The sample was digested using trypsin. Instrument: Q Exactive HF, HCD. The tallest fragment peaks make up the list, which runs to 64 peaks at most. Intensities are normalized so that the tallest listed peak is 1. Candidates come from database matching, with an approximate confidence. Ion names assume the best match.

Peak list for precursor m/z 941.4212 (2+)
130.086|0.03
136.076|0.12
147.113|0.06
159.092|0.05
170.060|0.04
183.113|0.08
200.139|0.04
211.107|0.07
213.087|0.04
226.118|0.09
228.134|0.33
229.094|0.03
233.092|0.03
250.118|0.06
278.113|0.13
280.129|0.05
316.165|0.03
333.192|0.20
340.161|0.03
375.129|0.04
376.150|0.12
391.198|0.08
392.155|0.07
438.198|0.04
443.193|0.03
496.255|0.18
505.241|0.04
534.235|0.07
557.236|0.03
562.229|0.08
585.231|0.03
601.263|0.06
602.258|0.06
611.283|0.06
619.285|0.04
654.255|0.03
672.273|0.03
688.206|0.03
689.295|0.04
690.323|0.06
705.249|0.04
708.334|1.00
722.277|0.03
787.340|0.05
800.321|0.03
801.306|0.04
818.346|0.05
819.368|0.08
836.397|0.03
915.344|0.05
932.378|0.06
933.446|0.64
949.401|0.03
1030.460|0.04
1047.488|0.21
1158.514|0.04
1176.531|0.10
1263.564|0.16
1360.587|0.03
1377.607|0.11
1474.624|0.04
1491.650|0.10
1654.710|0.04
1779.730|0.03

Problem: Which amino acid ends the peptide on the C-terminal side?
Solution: That is lysine (K).

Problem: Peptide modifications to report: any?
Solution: No reportable modification.

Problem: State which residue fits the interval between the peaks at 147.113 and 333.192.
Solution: The gap equals 186.079 and corresponds to tryptophan (W), which has a residue mass of 186.079.

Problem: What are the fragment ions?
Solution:
- y1, 147.113
- y2, 333.192
- y3, 496.255
- y4, 611.283
- y5, 708.334
- y6, 836.397
- y7, 933.446
- y8, 1047.488
- y9, 1176.531
- y10, 1263.564
- y11, 1377.607
- y12, 1491.650
- y13, 1654.710
- b2, 228.134
- b3, 391.198
- b4, 505.241
- b5, 619.285
- b8, 949.401
- y1-NH3, 130.086
- y2-NH3, 316.165
- y5-H2O, 690.323
- y6-NH3, 819.368
- y8-NH3, 1030.460
- y9-H2O, 1158.514
- y11-NH3, 1360.587
- y12-NH3, 1474.624
- b2-NH3, 211.107
- b5-NH3, 602.258
- b8-NH3, 932.378
- a2, 200.139
- int. PD, 213.087
- int. PQ, 226.118
- int. NN, 229.094
- int. NY-CO, 250.118
- int. NY, 278.113
- int. NPQ, 340.161
- int. PDY, 376.150
- int. NYN, 392.155
- int. PQPD, 438.198
- int. PDYW, 562.229
- int. PQPDY, 601.263
- int. PQPDYW, 787.340
- imm. Y, 136.076
- imm. W, 159.092

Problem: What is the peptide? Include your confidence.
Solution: LNYNNSENPQPDYWK - 99%